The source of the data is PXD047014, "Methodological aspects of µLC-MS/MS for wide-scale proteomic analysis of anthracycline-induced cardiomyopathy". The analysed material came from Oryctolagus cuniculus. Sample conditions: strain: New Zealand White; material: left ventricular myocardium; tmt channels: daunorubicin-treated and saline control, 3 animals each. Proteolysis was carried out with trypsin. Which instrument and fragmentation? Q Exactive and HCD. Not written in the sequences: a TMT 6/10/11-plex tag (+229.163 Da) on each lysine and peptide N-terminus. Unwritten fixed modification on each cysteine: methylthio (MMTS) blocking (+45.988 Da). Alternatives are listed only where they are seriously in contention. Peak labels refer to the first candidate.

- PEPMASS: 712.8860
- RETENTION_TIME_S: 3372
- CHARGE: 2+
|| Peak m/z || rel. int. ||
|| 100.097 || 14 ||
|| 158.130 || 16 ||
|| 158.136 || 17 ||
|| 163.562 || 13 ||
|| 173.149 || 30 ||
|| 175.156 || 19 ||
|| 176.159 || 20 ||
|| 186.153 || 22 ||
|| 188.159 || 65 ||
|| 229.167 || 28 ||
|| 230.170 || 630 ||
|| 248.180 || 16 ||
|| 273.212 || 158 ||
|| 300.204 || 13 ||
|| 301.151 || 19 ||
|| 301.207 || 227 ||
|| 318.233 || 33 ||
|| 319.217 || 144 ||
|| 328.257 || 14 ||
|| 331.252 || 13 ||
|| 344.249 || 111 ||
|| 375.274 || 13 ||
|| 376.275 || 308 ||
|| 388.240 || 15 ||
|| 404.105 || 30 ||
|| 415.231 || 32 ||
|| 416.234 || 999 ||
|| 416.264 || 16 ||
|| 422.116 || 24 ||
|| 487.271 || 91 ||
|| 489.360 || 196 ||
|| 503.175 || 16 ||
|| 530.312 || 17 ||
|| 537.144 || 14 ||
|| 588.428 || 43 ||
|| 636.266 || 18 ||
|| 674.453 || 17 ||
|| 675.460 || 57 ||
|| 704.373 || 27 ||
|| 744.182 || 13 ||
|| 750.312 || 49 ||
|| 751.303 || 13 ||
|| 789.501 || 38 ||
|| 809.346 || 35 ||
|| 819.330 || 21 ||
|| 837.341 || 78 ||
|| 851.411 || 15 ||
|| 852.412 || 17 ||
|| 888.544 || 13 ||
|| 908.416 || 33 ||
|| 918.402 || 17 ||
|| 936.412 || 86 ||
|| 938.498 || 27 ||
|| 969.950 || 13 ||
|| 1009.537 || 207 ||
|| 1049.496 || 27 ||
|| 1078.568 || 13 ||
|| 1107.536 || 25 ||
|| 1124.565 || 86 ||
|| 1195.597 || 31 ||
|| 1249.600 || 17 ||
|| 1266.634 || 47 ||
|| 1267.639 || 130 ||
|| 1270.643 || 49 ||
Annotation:
m/z 230.17: tag ion
m/z 273.21: a1
m/z 301.15: internal-NSV
m/z 301.21: b1
m/z 376.28: y1
m/z 388.24: a2
m/z 416.23: b2
m/z 422.12: internal-ACNS
m/z 487.27: b3
m/z 489.36: y2
m/z 588.43: y3
m/z 636.27: b4
m/z 675.46: y4
m/z 704.37: parent-NH3²⁺
m/z 750.31: b5
m/z 789.50: y5
m/z 809.35: a6
m/z 819.33: b6-H2O
m/z 837.34: b6
m/z 908.42: a7
m/z 918.40: b7-H2O
m/z 936.41: b7
m/z 938.50: y6
m/z 1009.54: y7
m/z 1049.50: b8
m/z 1107.54: y8-NH3
m/z 1124.57: y8
Best hit: AN(deam)ACNSVIK
Confidence: 99%
Next best: none found
Modifications: deamidation on N2; Error: +0.4 ppm; Matched intensity: 76%; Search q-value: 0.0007; Measured neutral mass: 1423.757 Da